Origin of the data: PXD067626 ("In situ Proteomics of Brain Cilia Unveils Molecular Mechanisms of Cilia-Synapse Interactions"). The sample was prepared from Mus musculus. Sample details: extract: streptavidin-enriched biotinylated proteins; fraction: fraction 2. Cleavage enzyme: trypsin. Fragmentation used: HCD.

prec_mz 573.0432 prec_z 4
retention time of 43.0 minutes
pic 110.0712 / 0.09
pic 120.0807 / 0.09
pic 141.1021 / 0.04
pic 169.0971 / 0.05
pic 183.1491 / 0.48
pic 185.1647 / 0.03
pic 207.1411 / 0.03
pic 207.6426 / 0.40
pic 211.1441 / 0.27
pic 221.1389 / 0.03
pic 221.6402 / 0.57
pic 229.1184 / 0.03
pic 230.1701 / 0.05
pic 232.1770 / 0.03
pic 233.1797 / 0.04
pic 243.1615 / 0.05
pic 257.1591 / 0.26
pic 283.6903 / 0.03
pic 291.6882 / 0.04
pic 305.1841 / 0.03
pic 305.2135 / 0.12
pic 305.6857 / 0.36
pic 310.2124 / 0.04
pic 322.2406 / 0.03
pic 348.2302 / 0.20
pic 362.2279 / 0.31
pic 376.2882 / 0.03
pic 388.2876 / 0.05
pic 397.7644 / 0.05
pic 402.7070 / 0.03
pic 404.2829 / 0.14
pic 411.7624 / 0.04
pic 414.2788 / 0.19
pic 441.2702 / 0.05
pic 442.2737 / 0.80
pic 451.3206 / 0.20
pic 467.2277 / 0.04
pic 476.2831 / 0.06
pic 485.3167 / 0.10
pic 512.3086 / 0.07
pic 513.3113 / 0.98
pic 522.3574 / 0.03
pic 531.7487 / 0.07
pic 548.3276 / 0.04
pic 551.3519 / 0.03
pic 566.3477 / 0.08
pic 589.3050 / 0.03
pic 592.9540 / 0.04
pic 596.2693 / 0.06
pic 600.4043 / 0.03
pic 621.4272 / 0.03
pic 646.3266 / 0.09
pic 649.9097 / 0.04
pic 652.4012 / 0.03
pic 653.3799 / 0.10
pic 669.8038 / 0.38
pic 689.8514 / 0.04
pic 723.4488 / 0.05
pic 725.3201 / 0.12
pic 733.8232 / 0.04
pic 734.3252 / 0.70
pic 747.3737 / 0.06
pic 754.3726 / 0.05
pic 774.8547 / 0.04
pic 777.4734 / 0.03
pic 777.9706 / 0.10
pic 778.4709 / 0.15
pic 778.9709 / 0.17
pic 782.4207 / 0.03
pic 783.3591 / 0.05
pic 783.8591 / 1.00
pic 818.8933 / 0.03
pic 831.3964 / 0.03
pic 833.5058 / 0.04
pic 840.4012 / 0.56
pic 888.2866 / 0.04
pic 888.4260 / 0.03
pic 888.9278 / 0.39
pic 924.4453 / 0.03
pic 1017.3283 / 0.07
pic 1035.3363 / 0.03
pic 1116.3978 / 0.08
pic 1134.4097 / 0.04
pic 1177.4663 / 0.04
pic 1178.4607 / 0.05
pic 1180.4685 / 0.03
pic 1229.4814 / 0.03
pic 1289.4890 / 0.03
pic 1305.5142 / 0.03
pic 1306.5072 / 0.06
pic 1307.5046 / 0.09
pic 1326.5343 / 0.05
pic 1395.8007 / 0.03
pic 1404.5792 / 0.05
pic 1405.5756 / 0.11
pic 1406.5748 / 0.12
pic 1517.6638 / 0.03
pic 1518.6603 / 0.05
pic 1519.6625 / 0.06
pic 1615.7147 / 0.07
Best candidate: (tmtpro)-HAPLVEFEEEESDK(tmtpro), carrying a sodium ion in place of a proton (+21.982 Da) at an undetermined site
Est. probability: 90%
Other possibilities: none
From protein: Methylcrotonoyl-CoA carboxylase subunit alpha, mitochondrial (Mccc1, Q99MR8)
Location: 704-717
Measured neutral mass: 2288.144 Da
Explained peaks: 451.3206 y1+ | 566.3477 y2+ | 653.3799 y3+ | 782.4207 y4+ | 467.2277 y5++ | 531.7487 y6++ | 596.2693 y7++ | 669.8038 y8++ | 734.3252 y9++ | 783.8591 y10++ | 840.4012 y11++ | 888.9278 y12++ | 924.4453 y13++ | 442.2737 b1+ | 221.6402 b1++ | 513.3113 b2+ | 257.1591 b2++ | 305.6857 b3++ | 723.4488 b4+ | 362.2279 b4++ | 411.7624 b5++ | 476.2831 b6++ | 754.3726 b10++ | 818.8933 b11++ | 725.3201 y9-H2O++ | 774.8547 y10-H2O++ | 831.3964 y11-H2O++ | 414.2788 a1+ | 485.3167 a2+ | 141.1021 int. AP-CO | 169.0971 int. AP | 183.1491 int. PL-CO | 211.1441 int. PL | 229.1184 int. VE | 310.2124 int. PLV | 110.0712 H immonium | 120.0807 F immonium | 305.2135 cleaved tag